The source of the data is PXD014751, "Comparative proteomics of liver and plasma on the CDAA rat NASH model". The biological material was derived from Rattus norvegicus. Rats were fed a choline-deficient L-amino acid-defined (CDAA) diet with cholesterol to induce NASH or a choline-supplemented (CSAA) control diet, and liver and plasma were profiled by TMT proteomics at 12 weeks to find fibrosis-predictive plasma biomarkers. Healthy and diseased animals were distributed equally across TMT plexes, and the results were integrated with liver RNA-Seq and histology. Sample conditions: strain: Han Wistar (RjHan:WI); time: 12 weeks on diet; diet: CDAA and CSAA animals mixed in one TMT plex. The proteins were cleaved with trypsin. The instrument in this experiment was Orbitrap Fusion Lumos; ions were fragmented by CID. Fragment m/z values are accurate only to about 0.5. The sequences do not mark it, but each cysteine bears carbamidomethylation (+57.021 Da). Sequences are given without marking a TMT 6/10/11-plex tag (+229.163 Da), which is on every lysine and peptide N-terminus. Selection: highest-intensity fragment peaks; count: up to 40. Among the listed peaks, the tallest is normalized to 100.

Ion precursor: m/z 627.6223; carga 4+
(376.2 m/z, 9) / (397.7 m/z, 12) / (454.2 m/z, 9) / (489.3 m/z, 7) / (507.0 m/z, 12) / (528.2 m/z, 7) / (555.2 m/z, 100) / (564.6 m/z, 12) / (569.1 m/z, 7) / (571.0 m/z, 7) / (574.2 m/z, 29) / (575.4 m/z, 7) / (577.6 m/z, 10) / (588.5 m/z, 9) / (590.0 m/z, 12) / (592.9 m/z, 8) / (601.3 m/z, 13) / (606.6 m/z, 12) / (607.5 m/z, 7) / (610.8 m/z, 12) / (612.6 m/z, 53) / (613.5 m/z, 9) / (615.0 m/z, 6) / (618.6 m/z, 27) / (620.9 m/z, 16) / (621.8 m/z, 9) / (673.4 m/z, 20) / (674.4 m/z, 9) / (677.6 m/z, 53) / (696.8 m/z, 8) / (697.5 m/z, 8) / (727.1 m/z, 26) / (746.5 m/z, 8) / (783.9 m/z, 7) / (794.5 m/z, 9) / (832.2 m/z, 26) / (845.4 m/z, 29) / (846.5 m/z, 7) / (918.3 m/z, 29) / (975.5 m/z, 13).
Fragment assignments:
- y6²⁺, 507.0
- y7²⁺ +D, 564.6
- y8²⁺ +L, 620.9
- y9²⁺ +I, 677.6
- y10²⁺ +V, 727.1
- y11²⁺ +L, 783.9
- y12²⁺ +P, 832.2
- y12³⁺, 555.2
- y14²⁺ +N[Deamidated]G, 918.3
- y14³⁺, 612.6
- b4, 574.2
- b5 +V, 673.4
- b7 +N[Deamidated]G, 845.4
- b9²⁺ +PL, 528.2
- a3, 489.3
- b4+i, 575.4
- b5+i, 674.4
- b7+i, 846.5
Ranking:
* TVSGVN[Deamidated]GPLVILDHVKFPR: probable, 90%
Elemental formula: C110[13C]8H193N27[15N]2O30 | Matched intensity: 67% | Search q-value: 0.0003 | Source protein: V-type proton ATPase subunit B, brain isoform (Atp6v1b2, P62815) | Protein's organism: Rattus norvegicus | Order not shown by the fragments: T1-G4, N6-G7, H14-R19